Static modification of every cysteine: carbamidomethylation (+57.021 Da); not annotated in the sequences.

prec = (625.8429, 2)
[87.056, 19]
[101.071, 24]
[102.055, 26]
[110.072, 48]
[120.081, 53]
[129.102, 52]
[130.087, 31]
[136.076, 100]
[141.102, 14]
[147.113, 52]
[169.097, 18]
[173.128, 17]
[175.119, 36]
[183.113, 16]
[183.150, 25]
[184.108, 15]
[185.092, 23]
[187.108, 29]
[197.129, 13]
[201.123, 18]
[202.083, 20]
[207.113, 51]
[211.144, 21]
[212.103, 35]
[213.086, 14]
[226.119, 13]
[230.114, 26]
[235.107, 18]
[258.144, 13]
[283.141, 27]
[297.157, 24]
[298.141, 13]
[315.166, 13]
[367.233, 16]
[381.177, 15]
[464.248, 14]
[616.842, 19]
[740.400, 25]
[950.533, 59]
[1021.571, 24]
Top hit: QTAPLLYTSTR [99%]
Modifications: none | Formula: C55H91N15O18 | Theoretical neutral mass: 1249.6667 Da | Mass error: +3.7 ppm | Share of listed intensity explained: 38% | Bonds covered: 5 of 10 | Observed mass: 1249.671 Da
Fragment matches: y1 = 175.119; y4 = 464.248; y6 = 740.400; y8 = 950.533; y9 = 1021.571; b2 = 230.114; b2-H2O = 212.103; b2-NH3 = 213.086; b3-H2O = 283.141; b4-NH3 = 381.177; a1 = 101.071; p-H2O++ = 616.842; imm(Y) = 136.076

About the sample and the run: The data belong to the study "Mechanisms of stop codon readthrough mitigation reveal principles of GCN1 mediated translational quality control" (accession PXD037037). Species listed for the study: Caenorhabditis elegans and Homo sapiens. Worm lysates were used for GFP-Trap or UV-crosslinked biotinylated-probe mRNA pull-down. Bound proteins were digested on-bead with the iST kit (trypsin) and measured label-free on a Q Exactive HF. Peptides were generated by digestion with trypsin. Instrument: Q Exactive HF; fragmentation: HCD.